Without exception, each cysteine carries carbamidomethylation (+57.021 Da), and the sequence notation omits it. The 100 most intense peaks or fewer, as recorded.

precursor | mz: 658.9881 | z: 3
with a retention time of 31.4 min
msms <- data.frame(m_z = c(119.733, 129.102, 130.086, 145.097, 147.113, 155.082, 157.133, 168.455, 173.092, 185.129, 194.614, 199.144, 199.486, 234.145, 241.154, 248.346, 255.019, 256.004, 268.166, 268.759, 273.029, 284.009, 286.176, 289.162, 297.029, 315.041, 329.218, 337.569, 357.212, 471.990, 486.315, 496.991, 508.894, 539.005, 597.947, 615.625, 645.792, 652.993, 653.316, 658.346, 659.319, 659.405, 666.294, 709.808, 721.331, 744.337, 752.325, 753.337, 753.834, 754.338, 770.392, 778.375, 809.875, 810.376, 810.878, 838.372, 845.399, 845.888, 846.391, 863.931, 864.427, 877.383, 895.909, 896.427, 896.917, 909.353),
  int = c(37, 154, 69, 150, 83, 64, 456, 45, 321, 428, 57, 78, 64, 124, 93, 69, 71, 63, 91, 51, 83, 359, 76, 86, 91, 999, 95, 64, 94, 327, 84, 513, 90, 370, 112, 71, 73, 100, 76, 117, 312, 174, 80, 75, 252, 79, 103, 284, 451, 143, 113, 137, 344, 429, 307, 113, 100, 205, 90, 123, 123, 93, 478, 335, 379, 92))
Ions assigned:
* 895.909 = y16²⁺
* 157.133 = a2
* 753.834 = y13²⁺ M+1
* 810.376 = y14²⁺ M+1
* 185.129 = b2
* 809.875 = y14²⁺
* 810.878 = y14²⁺ M+2
* 753.337 = y13²⁺
* 721.331 = y13-CH4SO²⁺
* 129.102 = y1-H2O
* 754.338 = y13²⁺ M+2
* 234.145 = y2
* 770.392 = y7
* 845.399 = y15²⁺
* 652.993 = prec-H2O³⁺
* 329.218 = a4
* 357.212 = b4
* 268.166 = b3-H2O
* 147.113 = y1
* 744.337 = y13-H2O²⁺
* 653.316 = prec-NH3³⁺
* 286.176 = b3
* 709.808 = y12²⁺
* 130.086 = y1-NH3
Hits: {"LATALSEEM(+15.99)KDKGGYMSK": "85%", "LATALSEEMKDKGGYM(+15.99)SK": "5%"}
Elemental formula: C83H139N21O30S2 | Share of listed intensity explained: 41% | Protein: 1-acylglycerol-3-phosphate O-acyltransferase PNPLA3 (PNPLA3, Q9NST1) | Neutral mass: 1973.942 Da

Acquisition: The specimen is from Homo sapiens. Peptides were generated by digestion with trypsin. The spectra were recorded with HCD fragmentation.